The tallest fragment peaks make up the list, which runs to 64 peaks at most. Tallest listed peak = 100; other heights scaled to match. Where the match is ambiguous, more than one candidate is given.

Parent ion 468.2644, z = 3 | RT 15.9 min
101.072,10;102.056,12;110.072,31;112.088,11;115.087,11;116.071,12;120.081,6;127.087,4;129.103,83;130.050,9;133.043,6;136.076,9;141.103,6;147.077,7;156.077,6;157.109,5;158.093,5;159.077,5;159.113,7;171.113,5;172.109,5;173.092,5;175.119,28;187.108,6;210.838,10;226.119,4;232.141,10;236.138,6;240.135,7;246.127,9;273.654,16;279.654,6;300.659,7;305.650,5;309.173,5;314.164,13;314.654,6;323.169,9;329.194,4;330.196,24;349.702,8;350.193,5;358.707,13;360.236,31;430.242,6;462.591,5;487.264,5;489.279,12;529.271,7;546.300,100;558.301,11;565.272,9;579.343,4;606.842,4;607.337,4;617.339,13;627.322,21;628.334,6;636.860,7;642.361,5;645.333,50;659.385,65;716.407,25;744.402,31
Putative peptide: ATRTQSVLGEKGR - secure, 99%
Modifications: none
Molecular formula: C57H103N21O20
Error: +1.8 ppm
Bonds covered: 11 of 12
Fragment matches:
101.072,10 <imm Q>;102.056,12 <imm E>;110.072,31 <?>;112.088,11 <imm R-NH3>;115.087,11 <?>;116.071,12 <?>;120.081,6 <?>;127.087,4 <?>;129.103,83 <?>;130.050,9 <?>;133.043,6 <?>;136.076,9 <?>;141.103,6 <?>;147.077,7 <?>;156.077,6 <?>;157.109,5 <y1-H2O>;158.093,5 <y1-NH3>;159.077,5 <?>;159.113,7 <internal SV-CO>;171.113,5 <internal LG>;172.109,5 <y3-NH3^2>;173.092,5 <b2>;175.119,28 <y1>;187.108,6 <internal SV>;210.838,10 <?>;226.119,4 <?>;232.141,10 <y2>;236.138,6 <y4-H2O^2>;240.135,7 <?>;246.127,9 <?>;273.654,16 <y5^2>;279.654,6 <b5^2>;300.659,7 <?>;305.650,5 <?>;309.173,5 <?>;314.164,13 <b6-H2O^2>;314.654,6 <b6-NH3^2>;323.169,9 <b6^2>;329.194,4 <b3>;330.196,24 <y6^2>;349.702,8 <?>;350.193,5 <?>;358.707,13 <?>;360.236,31 <y3>;430.242,6 <b4>;462.591,5 <precursor-NH3^3>;487.264,5 <internal TRTQ>;489.279,12 <y4>;529.271,7 <y5-NH3>;546.300,100 <y5>;558.301,11 <b5>;565.272,9 <?>;579.343,4 <?>;606.842,4 <y11-H2O^2>;607.337,4 <y11-NH3^2>;617.339,13 <a6>;627.322,21 <b6-H2O>;628.334,6 <?>;636.860,7 <?>;642.361,5 <y6-NH3>;645.333,50 <b6>;659.385,65 <y6>;716.407,25 <a7>;744.402,31 <b7>

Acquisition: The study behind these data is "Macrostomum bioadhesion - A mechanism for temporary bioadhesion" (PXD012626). Source organism: Macrostomum lignano. Experimental condition: strain: DV1; material: tail tissue; extract: deglycosylated. Digestion was done with Lys-N. Setup: Q Exactive, HCD.